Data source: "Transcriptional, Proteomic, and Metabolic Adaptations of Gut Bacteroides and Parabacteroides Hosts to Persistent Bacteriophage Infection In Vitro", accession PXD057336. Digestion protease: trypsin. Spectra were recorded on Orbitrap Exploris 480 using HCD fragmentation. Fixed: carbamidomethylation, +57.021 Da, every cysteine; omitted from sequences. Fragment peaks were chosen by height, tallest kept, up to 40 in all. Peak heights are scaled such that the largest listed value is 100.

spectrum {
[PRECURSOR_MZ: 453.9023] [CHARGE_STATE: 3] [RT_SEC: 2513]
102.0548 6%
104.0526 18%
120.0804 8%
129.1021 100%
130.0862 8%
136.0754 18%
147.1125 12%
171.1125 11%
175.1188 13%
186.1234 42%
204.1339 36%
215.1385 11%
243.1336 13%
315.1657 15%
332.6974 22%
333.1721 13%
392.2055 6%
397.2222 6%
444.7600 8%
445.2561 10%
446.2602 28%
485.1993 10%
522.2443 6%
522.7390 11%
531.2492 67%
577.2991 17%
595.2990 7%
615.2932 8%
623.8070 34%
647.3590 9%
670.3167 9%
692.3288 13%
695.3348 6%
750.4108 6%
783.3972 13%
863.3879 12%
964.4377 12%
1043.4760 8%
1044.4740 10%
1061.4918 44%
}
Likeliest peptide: IGKPTGNDMLEGK
ID confidence: 0.99
Elemental formula: C57H98N16O20S
Monoisotopic mass: 1358.6864 Da
Matched intensity: 84%
Bonds covered: 11 of 12
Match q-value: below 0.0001
Order not shown by the fragments: G6-N7
Fragment ions:
102.0548  immonium E
104.0526  immonium M
129.1021  y1-H2O
130.0862  y1-NH3
147.1125  y1
171.1125  b2
186.1234  y2-H2O
204.1339  y2
215.1385  internal LE-CO
243.1336  internal LE
315.1657  y3-H2O
333.1721  y3
392.2055  b8++
446.2602  y4
485.1993  internal PTGND
522.2443  y10-H2O++
522.7390  y10-NH3++
531.2492  y10++
577.2991  y5
595.2990  y11++
615.2932  y12-NH3++
623.8070  y12++
692.3288  y6
783.3972  b8
863.3879  y8
964.4377  y9
1043.4760  y10-H2O
1044.4740  y10-NH3
1061.4918  y10